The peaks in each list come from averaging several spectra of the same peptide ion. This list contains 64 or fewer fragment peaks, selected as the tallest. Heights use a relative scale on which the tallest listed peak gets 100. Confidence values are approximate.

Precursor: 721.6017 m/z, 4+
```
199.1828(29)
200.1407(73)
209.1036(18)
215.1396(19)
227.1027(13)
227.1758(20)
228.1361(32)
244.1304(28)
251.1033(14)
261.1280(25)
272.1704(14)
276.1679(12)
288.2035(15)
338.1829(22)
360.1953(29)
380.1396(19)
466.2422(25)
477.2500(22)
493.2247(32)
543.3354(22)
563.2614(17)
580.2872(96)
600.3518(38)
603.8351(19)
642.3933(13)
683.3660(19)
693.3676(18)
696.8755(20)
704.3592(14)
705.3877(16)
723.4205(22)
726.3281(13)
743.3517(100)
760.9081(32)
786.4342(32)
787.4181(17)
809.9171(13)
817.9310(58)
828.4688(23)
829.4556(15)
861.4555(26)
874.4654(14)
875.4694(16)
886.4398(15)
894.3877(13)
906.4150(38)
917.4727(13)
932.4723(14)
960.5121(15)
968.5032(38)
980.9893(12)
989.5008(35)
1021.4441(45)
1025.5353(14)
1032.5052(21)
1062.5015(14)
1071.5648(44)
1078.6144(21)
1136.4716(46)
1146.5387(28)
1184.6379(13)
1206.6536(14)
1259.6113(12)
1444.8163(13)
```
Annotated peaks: 200.1407 internal NL-CO | 228.1361 internal NL | 272.1704 b5^2 | 338.1829 y2 | 466.2422 y3 | 543.3354 b5 | 563.2614 y4-NH3 | 580.2872 y4 | 603.8351 b11^2 | 642.3933 b6 | 696.8755 b12^2 | 726.3281 y5-NH3 | 743.3517 y5 | 760.9081 b13^2 | 817.9310 b14^2 | 828.4688 b8 | 874.4654 b15^2 | 894.3877 y13-H2O^2 | 906.4150 y6 | 980.9893 b17-NH3^2 | 989.5008 b17^2 | 1021.4441 y7 | 1062.5015 b18-NH3^2 | 1078.6144 b10 | 1136.4716 y8 | 1206.6536 b11
Best hit: KLGPFVADIHQWQNLDDYYNQYR
Probability: 0.99
Modified residues: none
Calculated monoisotopic mass: 2882.3776 Da
Intensity explained: 52%
Bonds covered: 15 of 22
From protein: Uncharacterized protein YbgA (ybgA, P24252)
Position in protein: 54-76
Organism: Escherichia coli
Residues the ladder does not order: K1-F5, A7-D8, I9-H10, Y22-R23

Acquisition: Sample source (organism): Escherichia coli. Ions fragmented via HCD.